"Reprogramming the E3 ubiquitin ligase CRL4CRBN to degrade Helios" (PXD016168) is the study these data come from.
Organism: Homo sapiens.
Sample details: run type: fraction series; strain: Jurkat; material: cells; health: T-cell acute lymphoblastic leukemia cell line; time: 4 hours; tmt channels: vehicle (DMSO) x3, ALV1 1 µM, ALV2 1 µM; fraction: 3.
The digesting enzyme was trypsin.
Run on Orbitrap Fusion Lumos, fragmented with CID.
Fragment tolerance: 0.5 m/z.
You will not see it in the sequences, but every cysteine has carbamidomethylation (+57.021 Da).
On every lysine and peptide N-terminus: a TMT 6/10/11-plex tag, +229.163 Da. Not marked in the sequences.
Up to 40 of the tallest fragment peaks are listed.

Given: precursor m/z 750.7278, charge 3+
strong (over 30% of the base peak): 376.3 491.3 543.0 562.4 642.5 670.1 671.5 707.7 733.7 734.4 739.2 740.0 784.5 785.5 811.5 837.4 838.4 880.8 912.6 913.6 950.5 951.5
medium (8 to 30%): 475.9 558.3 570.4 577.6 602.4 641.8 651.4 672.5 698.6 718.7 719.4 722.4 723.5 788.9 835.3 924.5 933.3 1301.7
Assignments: 376.3 -> y1 | 475.9 -> y6 2+ | 491.3 -> y2 | 543.0 -> b8 2+ | 558.3 -> b3 | 562.4 -> y3 | 577.6 -> b9-H2O 2+ | 641.8 -> b10-H2O 2+ | 670.1 -> y10 2+ | 671.5 -> b4 | 672.5 -> b4 13C | 698.6 -> b11-H2O 2+ | 707.7 -> b11 2+ | 722.4 -> y4 | 733.7 -> y11 2+ | 784.5 -> b5 | 837.4 -> y5 | 838.4 -> y5 13C | 880.8 -> b14 2+ | 912.6 -> b6 | 950.5 -> y6 | 951.5 -> y6 13C
Putative peptide: SQILIQN(deam)GSEIDCADK 85% / other 15%
Intensity explained: 64%; Bond coverage: 11 of 15; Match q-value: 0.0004; Species: Homo sapiens